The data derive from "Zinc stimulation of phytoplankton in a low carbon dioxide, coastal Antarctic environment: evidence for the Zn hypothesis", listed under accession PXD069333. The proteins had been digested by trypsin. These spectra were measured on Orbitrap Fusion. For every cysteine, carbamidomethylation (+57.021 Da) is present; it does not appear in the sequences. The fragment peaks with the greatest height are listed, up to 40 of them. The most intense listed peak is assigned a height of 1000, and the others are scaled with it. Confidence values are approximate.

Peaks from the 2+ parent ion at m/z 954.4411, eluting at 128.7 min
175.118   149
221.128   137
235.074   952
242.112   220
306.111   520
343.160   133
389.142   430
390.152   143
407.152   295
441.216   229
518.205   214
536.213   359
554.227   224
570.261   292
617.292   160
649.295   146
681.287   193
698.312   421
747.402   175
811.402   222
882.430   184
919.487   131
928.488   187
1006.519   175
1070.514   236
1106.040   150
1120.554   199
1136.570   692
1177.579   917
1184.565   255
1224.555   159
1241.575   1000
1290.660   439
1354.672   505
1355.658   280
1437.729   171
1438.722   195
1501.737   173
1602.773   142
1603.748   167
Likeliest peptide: M[Oxidation]SATFIGNSTAIQEM[Oxidation]FK
Estimated probability: 90%
Calculated mass: 1906.8805 Da | Mass error: -6.7 ppm | Measured neutral mass: 1906.868 Da | Order not fixed by the main ion series: M1-S2, S9-T10, M15-K17
Peaks accounted for: y3 at 441.216; y4 at 570.261; y5 at 698.312; y6 at 811.402; y7 at 882.430; y9 at 1070.514; y10 at 1184.565; y11 at 1241.575; y12 at 1354.672; y13 at 1501.737; y14 at 1602.773; b2 at 235.074; b3 at 306.111; b4 at 407.152; b5 at 554.227; y5-NH3 at 681.287; y6-CH4SO at 747.402; y8-CH4SO at 919.487; y9-CH4SO at 1006.519; y10-CH4SO at 1120.554; y11-CH4SO at 1177.579; y11-NH3 at 1224.555; y12-CH4SO at 1290.660; y13-CH4SO at 1437.729; b3-CH4SO at 242.112; b4-CH4SO at 343.160; b4-H2O at 389.142; b5-H2O at 536.213; b6-H2O at 649.295; y13-CH4SO M+1 at 1438.722